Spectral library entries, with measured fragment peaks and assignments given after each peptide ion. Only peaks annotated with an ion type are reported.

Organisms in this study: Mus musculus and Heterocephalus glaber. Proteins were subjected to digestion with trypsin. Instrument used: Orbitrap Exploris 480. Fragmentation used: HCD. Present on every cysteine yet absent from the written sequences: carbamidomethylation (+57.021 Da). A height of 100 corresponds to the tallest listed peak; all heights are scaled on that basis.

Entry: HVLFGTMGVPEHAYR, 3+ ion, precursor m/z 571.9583
110.071, 19 [imm. H]; 120.081, 4 [imm. F]; 175.119, 9 [y1]; 199.108, 4 [int. PE-CO]; 209.140, 20 [a2]
227.104, 3 [int. PE]; 237.135, 14 [b2]; 273.643, 10 [y4++]; 332.209, 7 [b3-H2O]; 338.183, 3 [y2]
350.220, 6 [b3]; 386.690, 25 [y6++]; 409.218, 9 [y3]; 497.285, 4 [b4]; 546.278, 31 [y4]
554.311, 4 [b5]; 637.345, 13 [b6-H2O]; 655.359, 17 [b6]; 675.324, 12 [y5]; 755.347, 7 [y6-NH3]
772.375, 100 [y6]; 815.425, 5 [a8]; 825.408, 4 [b8-H2O]; 843.415, 25 [b8]; 871.454, 4 [y7]
928.473, 17 [y8]; 942.485, 4 [b9]; 1059.505, 6 [y9]; 1217.578, 4 [y11]; 1218.586, 5 [y11 isotope]
How sure: 0.99